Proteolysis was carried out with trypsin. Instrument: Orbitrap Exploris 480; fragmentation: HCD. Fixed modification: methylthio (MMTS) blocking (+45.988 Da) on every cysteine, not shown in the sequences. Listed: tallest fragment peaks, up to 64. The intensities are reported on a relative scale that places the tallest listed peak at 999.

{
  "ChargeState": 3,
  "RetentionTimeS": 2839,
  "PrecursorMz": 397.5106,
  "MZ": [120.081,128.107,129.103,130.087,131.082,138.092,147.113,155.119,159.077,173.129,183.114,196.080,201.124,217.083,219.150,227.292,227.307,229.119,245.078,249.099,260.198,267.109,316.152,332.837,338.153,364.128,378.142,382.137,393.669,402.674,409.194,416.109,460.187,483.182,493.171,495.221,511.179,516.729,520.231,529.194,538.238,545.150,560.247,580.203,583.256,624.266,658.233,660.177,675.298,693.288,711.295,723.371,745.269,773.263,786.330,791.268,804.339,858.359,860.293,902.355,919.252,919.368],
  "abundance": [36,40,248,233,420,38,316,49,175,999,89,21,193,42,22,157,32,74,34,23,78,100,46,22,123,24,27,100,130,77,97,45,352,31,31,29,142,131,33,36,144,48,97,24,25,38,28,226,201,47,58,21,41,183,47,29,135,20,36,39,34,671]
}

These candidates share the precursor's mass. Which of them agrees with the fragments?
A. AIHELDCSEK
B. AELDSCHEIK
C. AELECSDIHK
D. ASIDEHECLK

The peptide is ASIDEHECLK (D).

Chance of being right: 99%
Peaks accounted for:
129.103	y1-H2O+
130.087	y1-NH3+
131.082	a2+
147.113	y1+
159.077	b2+
173.129	int SI-CO
183.114	int SI-H2O
201.124	int SI
217.083	int DE-CO
229.119	int ID
245.078	int DE
249.099	int EH-H2O
260.198	y2+
267.109	int EH
316.152	int SID
338.153	y5++
364.128	int DEH-H2O
382.137	int DEH
393.669	y6-H2O++
402.674	y6++
409.194	y3+
416.109	int HEC
460.187	y7++
495.221	int IDEH
511.179	int DEHE
516.729	y8++
520.231	y4-H2O+
529.194	int HECL
538.238	y4+
545.150	int EHEC
560.247	y9++
675.298	y5+
786.330	y6-H2O+
804.339	y6+
919.368	y7+